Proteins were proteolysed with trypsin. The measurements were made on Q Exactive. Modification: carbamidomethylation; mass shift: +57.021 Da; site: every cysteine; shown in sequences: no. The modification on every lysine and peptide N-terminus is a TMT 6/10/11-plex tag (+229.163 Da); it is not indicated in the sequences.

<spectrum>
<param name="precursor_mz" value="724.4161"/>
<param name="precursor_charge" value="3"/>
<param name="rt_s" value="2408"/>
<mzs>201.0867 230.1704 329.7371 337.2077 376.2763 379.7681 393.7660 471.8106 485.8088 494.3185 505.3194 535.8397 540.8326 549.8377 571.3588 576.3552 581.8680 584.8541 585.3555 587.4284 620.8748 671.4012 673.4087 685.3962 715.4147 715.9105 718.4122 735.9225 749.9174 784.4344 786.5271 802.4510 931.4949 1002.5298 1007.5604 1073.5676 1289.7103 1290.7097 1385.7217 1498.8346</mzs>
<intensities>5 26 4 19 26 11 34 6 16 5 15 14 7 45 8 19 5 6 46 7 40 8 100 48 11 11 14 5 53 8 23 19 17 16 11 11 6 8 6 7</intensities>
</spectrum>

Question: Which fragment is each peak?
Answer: 376.2763 -> y1; 505.3194 -> y2; 576.3552 -> y3; 673.4087 -> y4; 337.2077 -> y4 2+; 802.4510 -> y5; 931.4949 -> y6; 1002.5298 -> y7; 1073.5676 -> y8; 1385.7217 -> y11; 587.4284 -> b1; 329.7371 -> b2 2+; 786.5271 -> b3; 393.7660 -> b3 2+; 485.8088 -> b5 2+; 549.8377 -> b6 2+; 585.3555 -> b7 2+; 620.8748 -> b8 2+; 685.3962 -> b9 2+; 1498.8346 -> b10; 749.9174 -> b10 2+; 784.4344 -> y5-H2O; 540.8326 -> b6-H2O 2+; 718.4122 -> prec-H2O 3+; 201.0867 -> internal AE; 230.1704 -> tag ion

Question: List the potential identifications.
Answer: KAQPSQAAEEPAEK
Conf.: 99%

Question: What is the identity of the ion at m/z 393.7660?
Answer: Ion: b3 2+. m/z: 393.7660. Corresponds to the first 3 residues (KAQ), charge 2+.

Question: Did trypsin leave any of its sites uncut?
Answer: 1; cleavage was missed after K1.